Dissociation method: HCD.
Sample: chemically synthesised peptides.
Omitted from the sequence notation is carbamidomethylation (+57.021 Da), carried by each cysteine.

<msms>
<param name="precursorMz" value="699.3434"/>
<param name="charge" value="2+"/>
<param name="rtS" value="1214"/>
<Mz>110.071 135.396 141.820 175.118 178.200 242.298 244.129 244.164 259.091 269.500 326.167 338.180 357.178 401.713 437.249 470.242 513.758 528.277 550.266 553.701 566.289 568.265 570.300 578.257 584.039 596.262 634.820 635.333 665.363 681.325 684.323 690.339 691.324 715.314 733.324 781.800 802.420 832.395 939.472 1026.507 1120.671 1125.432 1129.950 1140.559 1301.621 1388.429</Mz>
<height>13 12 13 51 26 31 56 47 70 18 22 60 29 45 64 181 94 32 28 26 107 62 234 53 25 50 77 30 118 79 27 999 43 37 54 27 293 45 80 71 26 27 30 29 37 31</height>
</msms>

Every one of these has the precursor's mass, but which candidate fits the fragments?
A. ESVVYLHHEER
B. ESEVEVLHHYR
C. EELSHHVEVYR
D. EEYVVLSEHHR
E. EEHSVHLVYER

Chosen: C (EELSHHVEVYR). Matched b and y ions stand at 2 for A, 3 for B, 17 for C, 4 for D and 6 for E.

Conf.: near certain
Peak annotations: 175.118 is y1; 338.180 is y2; 437.249 is y3; 566.289 is y4; 665.363 is y5; 802.420 is y6; 401.713 is y6^2; 939.472 is y7; 470.242 is y7^2; 1026.507 is y8; 513.758 is y8^2; 570.300 is y9^2; 634.820 is y10^2; 259.091 is b2; 596.262 is b5; 733.324 is b6; 832.395 is b7; 578.257 is b5-18; 715.314 is b6-18; 690.339 is parent-18^2; 110.071 is immonium H